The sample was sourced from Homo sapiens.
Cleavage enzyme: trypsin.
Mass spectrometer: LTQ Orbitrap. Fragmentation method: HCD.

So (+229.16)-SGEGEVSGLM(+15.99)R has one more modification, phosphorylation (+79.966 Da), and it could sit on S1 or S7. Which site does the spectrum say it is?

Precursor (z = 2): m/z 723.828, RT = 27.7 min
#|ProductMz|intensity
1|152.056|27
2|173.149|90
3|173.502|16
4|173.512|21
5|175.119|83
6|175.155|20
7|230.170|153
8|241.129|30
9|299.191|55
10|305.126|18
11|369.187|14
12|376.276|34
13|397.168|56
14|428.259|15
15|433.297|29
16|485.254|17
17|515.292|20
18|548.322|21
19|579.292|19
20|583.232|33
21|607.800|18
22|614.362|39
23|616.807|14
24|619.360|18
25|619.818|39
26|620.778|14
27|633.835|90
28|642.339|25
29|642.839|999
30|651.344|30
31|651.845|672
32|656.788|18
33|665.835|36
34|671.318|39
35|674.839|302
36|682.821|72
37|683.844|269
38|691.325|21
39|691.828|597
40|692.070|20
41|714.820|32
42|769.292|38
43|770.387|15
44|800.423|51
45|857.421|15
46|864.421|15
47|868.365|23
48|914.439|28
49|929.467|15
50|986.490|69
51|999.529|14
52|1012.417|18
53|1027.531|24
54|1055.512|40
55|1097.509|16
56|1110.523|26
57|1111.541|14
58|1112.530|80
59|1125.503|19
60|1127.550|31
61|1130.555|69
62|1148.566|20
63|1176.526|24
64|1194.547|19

Site: S1. Peptide: (+229.16)-S(+79.97)GEGEVSGLM(+15.99)R. Compatible with b_1 at 397.168, b_3 at 583.232 and b_5 at 769.292: S1. Not compatible: S7.

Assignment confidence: 0.99
Identified fragments: y_1 (175.119) | intact tag (230.170) | y_2-NH3 (305.126) | b_1 (397.168) | y_4-CH4SO (428.259) | b_3-H3PO4 (485.254) | y_5-CH4SO (515.292) | y_5 (579.292) | b_3 (583.232) | y_6-CH4SO (614.362) | b_5-H3PO4 (671.318) | precursor-H3PO4^2+ (674.839) | precursor-CH4SO^2+ (691.828) | precursor-H2O^2+ (714.820) | b_5 (769.292) | b_6-H3PO4 (770.387) | y_8-CH4SO (800.423) | b_7-H3PO4 (857.421) | y_8 (864.421) | b_6 (868.365) | b_8-H3PO4 (914.439) | y_9-CH4SO (929.467) | y_10-CH4SO (986.490) | b_8 (1012.417) | b_9-H3PO4 (1027.531) | a_9 (1097.509) | b_9 (1125.503)